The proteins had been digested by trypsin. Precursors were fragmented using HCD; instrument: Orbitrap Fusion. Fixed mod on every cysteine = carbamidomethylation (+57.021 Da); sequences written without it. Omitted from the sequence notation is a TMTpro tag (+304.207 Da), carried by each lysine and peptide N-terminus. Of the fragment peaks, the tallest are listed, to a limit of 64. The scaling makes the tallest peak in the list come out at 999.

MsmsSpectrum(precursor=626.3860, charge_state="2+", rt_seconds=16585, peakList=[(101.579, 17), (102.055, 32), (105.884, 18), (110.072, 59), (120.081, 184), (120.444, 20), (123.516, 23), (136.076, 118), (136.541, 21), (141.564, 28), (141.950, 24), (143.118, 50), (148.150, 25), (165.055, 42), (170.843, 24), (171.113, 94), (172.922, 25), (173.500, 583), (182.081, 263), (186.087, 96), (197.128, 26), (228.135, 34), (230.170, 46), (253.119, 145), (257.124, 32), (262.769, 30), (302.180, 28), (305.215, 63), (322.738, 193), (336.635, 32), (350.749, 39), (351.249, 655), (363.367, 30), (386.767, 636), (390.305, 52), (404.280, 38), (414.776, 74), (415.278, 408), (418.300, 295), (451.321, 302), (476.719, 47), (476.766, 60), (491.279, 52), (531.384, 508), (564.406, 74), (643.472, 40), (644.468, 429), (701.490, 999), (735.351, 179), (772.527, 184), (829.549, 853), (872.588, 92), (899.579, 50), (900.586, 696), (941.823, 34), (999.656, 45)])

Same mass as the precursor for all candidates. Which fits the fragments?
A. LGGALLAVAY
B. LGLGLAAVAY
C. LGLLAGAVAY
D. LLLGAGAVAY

The answer is LLLGAGAVAY, option D. Match counts for b and y ions: 6 for A, 6 for B, 8 for C and 10 for D.

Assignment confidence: 0.99
What each peak is:
| m/z | ion |
|---|---|
| 182.081 | y1 |
| 253.119 | y2 |
| 418.300 | b1 |
| 531.384 | b2 |
| 644.468 | b3 |
| 701.490 | b4 |
| 772.527 | b5 |
| 829.549 | b6 |
| 900.586 | b7 |
| 999.656 | b8 |
| 390.305 | a1 |
| 872.588 | a7 |
| 143.118 | internal LG-CO |
| 171.113 | internal LG |
| 186.087 | internal GAG |
| 228.135 | internal GAV |
| 257.124 | internal GAGA |
| 136.076 | immonium Y |
| 305.215 | tag ion |